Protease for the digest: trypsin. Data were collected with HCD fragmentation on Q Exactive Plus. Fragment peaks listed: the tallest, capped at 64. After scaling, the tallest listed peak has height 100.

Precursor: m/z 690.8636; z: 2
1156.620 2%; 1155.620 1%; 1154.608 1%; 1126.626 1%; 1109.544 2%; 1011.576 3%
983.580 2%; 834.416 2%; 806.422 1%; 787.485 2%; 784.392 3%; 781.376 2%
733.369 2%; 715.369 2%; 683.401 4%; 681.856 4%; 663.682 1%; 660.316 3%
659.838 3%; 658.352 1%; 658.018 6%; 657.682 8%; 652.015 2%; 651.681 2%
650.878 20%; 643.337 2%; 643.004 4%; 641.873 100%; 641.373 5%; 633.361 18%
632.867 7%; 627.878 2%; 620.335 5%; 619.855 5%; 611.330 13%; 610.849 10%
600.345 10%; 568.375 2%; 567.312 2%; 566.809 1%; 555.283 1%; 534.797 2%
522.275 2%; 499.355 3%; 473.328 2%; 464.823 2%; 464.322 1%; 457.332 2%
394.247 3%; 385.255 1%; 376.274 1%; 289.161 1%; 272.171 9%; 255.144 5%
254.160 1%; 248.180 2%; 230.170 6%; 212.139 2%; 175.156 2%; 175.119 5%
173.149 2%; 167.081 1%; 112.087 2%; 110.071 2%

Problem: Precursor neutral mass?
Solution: 1379.713 Da, found by subtracting 1.00728 from the m/z and multiplying the difference by 2.

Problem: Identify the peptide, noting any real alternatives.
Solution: (tmt)-LRS(ph)DGSAIPR (0.99)

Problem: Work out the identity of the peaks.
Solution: {"175.119": "y1", "272.171": "y2", "385.255": "y3", "600.345": "y6", "715.369": "y7", "499.355": "b2", "781.376": "b4", "1109.544": "b8", "555.283": "b8²⁺", "254.160": "y2-H2O", "255.144": "y2-NH3", "784.392": "y8-H3PO4", "568.375": "b3-H3PO4", "683.401": "b4-H3PO4", "1011.576": "b8-H3PO4", "641.873": "parent-H3PO4²⁺", "681.856": "parent-H2O²⁺", "112.087": "immonium R-NH3", "230.170": "cleaved tag"}

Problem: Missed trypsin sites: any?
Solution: Number missed: 1, directly after R2.

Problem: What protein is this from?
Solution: SLIT-ROBO Rho GTPase-activating protein 3 (srgap3, A0A0R4IAE2), residues 849 to 858.